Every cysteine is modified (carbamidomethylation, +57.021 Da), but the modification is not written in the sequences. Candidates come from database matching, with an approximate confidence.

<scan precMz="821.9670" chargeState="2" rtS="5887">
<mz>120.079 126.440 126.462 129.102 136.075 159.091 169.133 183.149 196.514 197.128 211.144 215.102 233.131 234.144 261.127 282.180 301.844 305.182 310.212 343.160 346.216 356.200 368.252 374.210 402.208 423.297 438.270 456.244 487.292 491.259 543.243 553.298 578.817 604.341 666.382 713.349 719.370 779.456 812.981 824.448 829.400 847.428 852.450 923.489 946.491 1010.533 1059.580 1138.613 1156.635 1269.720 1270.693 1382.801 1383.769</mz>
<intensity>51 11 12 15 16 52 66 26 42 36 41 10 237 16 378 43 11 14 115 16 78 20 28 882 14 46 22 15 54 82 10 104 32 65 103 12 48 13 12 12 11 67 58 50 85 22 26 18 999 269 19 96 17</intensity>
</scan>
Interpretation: M(ox)LILPIVQDIWASK
Confidence in the match: high, 99%
Modified residues: oxidation on M1 | Neutral mass: 1641.919 Da
Peak assignments: 1156.635 = y10+; 374.210 = b3+; 261.127 = b2+; 1269.720 = y11+; 233.131 = a2+; 310.212 = b3-CH4SO+; 553.298 = internal PIVQD; 666.382 = internal PIVQDI; 1382.801 = y12+; 946.491 = y8+; 491.259 = y4+; 346.216 = a3+; 847.428 = y7+; 604.341 = y5+; 487.292 = b4+; 159.091 = immonium W; 719.370 = y6+; 423.297 = b4-CH4SO+; 211.144 = internal LP; 197.128 = b2-CH4SO+; 578.817 = y10++; 1059.580 = y9+; 183.149 = internal LP-CO; 438.270 = internal PIVQ; 356.200 = b3-H2O+; 1138.613 = y10-H2O+; 234.144 = y2+; 343.160 = internal VQD; 129.102 = y1-H2O+; 456.244 = internal IVQD; 305.182 = y3+

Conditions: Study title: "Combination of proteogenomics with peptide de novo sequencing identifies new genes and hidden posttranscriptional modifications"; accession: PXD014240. The origin of the sample is Sordaria macrospora. Protease used: trypsin.